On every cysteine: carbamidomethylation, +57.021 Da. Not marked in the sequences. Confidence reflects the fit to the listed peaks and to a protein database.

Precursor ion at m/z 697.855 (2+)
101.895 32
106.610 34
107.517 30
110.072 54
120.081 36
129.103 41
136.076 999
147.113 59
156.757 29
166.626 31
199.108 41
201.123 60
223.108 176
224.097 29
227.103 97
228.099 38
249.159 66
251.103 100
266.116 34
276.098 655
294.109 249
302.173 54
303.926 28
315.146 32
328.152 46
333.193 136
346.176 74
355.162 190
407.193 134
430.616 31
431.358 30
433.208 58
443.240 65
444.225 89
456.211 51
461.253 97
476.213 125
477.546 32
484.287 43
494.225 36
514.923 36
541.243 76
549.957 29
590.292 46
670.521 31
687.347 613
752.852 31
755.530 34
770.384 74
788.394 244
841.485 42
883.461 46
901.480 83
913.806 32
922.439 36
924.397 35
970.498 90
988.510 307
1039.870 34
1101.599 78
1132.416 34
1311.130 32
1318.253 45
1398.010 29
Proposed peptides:
1. (+43.01)-SYLSLTPEQWK - near certain
Calculated mass: 1393.6878 Da; Matched intensity: 78%; Neutral mass: 1393.695 Da; Stretches of unproven order: S1-Y2
Assignments: 129.10 [y1-H2O], 136.08 [Y immonium], 147.11 [y1], 199.11 [internal TP], 201.12 [internal LS], 227.10 [internal PE], 266.12 [a2], 276.10 [b2-H2O], 294.11 [b2], 302.17 [internal SLT], 315.15 [internal QW], 328.15 [internal TPE], 333.19 [y2], 355.16 [internal PEQ], 407.19 [b3], 443.24 [y3-H2O], 444.23 [y3-NH3], 456.21 [internal TPEQ], 461.25 [y3], 476.21 [b4-H2O], 494.23 [b4], 541.24 [internal PEQW], 590.29 [y4], 687.35 [y5], 770.38 [y6-H2O], 788.39 [y6], 883.46 [y7-H2O], 901.48 [y7], 970.50 [y8-H2O], 988.51 [y8], 1101.60 [y9]

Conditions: The sample was sourced from Homo sapiens. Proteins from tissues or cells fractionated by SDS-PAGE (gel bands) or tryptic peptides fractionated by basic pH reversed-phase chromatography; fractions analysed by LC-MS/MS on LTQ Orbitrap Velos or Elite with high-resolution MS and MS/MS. Sample conditions: clinical group: histologically normal; time: adult; material: kidney; extract: basic reversed-phase peptide fractionation; method: basic reversed-phase fractionation, LTQ Orbitrap Velos; fraction: 16. Fragmentation was done with HCD.